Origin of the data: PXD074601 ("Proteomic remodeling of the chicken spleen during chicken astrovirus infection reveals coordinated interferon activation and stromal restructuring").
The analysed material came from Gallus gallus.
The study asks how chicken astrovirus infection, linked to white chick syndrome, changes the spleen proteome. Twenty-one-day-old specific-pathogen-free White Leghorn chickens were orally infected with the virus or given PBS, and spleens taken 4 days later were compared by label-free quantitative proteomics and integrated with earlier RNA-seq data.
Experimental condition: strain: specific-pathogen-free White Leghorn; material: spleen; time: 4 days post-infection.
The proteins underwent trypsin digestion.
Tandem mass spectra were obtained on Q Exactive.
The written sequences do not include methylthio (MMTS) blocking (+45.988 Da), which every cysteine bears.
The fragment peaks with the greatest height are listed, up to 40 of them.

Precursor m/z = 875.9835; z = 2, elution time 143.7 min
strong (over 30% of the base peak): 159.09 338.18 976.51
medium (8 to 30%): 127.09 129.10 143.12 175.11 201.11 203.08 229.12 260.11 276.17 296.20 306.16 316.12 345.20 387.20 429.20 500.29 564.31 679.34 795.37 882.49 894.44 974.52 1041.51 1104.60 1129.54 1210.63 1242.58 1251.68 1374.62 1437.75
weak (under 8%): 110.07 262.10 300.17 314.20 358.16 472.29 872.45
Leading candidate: ISLWFKPAELIDYR - probable, 90%
PTMs: none | Calculated monoisotopic mass: 1749.9454 Da | Precursor error: +4.0 ppm | Intensity explained: 46% | Backbone bonds with an ion: 5 of 13 | Measured neutral mass: 1749.952 Da
Assigned peaks: 338.18: y2, 976.51: y8, 1104.60: y9, 1251.68: y10, 1437.75: y11, 500.29: b4, 296.20: b3-H2O, 472.29: a4, 229.12: int(ID), 276.17: int(FK), 300.17: int(LW), 387.20: int(SLW), 159.09: Imm-W